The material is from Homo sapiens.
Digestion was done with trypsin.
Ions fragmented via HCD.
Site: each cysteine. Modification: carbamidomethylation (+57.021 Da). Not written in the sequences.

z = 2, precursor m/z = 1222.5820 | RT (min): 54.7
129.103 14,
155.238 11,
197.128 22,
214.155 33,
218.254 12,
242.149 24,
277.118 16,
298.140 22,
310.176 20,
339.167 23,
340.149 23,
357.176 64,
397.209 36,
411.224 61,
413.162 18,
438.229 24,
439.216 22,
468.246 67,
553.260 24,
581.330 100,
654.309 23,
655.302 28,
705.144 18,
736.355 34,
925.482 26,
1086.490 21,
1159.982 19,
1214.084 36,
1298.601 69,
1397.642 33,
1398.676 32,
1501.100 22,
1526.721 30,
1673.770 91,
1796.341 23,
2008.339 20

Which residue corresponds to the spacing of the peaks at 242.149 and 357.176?
Gap of 115.027 observed, consistent with residue mass 115.027 for aspartate (D).

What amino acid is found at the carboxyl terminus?
It is lysine (K).

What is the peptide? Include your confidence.
* QIDVDTVFEVEDENMVLASYK, very strong, 99%

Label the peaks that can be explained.
129.10 -> y1-H2O | 214.16 -> a2 | 242.15 -> b2 | 277.12 -> FE internal | 310.18 -> y2 | 339.17 -> b3-H2O | 340.15 -> b3-NH3 | 357.18 -> b3 | 397.21 -> y3 | 438.23 -> b4-H2O | 439.22 -> b4-NH3 | 468.25 -> y4 | 553.26 -> b5-H2O | 581.33 -> y5 | 654.31 -> b6-H2O | 655.30 -> b6-NH3 | 925.48 -> y8 | 1214.08 -> prec-NH3^2+ | 1298.60 -> y11 | 1397.64 -> y12 | 1526.72 -> y13 | 1673.77 -> y14